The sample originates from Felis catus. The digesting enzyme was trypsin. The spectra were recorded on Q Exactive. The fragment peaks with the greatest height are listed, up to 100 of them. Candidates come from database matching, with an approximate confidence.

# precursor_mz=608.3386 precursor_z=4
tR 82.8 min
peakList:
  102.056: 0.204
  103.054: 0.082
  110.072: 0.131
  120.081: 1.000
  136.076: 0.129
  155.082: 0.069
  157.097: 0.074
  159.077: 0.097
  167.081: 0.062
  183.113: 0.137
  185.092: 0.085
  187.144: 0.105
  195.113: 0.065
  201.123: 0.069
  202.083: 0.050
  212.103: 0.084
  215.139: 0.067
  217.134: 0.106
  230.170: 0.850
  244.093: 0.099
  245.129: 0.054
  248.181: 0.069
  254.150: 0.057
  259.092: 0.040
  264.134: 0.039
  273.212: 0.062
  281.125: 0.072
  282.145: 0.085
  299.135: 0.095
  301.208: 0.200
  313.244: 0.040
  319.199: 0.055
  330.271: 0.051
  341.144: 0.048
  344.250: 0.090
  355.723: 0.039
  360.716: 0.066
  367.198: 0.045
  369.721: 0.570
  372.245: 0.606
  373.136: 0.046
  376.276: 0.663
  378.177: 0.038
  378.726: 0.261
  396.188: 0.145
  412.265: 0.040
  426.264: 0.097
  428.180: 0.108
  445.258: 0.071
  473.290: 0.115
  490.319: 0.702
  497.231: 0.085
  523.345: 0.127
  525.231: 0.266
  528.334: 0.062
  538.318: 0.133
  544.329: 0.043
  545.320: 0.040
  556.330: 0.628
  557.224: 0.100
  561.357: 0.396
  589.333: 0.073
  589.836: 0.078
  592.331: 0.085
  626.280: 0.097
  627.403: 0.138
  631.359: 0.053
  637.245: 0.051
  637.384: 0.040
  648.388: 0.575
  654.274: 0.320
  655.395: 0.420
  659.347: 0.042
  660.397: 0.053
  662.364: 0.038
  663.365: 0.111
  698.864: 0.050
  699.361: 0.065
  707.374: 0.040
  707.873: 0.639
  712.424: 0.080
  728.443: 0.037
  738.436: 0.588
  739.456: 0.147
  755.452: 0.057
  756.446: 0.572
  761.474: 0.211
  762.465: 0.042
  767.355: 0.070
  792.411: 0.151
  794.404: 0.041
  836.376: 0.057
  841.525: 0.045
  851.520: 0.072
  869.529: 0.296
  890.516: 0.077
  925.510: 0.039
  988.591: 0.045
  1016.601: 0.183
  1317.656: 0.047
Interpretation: (+229.16)-AAPSVTLFPPSNEELSANK(+229.16)
Est. probability: 99%
Also possible: -
Elemental formula: C103[13C]8H178N24[15N]2O34 | Theoretical neutral mass: 2429.3208 Da | Precursor mass error: +1.9 ppm | Explained intensity: 76% | Order not fixed by the main ion series: P3-S4, P10-E13
Peaks accounted for: 102.056 [E immonium]; 120.081 [F immonium]; 157.097 [int PS-CO]; 159.077 [int SA]; 167.081 [int PS-H2O]; 183.113 [int VT-H2O]; 185.092 [int PS]; 187.144 [int TL-CO]; 195.113 [int PP]; 201.123 [int VT]; 202.083 [int SN]; 215.139 [int TL]; 217.134 [int FP-CO]; 230.170 [tag ion]; 244.093 [int NE]; 245.129 [int FP]; 259.092 [int EE]; 264.134 [int PPS-H2O]; 273.212 [a1]; 281.125 [int PSN-H2O]; 282.145 [int PPS]; 299.135 [int PSN]; 301.208 [b1]; 344.250 [a2]; 372.245 [b2]; 373.136 [int NEE]; 376.276 [y1]; 396.188 [int PPSN]; 428.180 [int PSNE]; 473.290 [y2-NH3]; 490.319 [y2]; 525.231 [int PPSNE]; 528.334 [a4]; 538.318 [b4-H2O]; 544.329 [y3-NH3]; 556.330 [b4]; 557.224 [int PSNEE]; 561.357 [y3]; 627.403 [a5]; 631.359 [y4-NH3]; 637.384 [b5-H2O]; 648.388 [y4]; 654.274 [int PPSNEE]; 655.395 [b5]; 659.347 [y10++]; 698.864 [y11-H2O++]; 699.361 [y11-NH3++]; 707.873 [y11++]; 738.436 [b6-H2O]; 756.446 [b6]; 761.474 [y5]; 851.520 [b7-H2O]; 869.529 [b7]; 890.516 [y6]; 1016.601 [b8]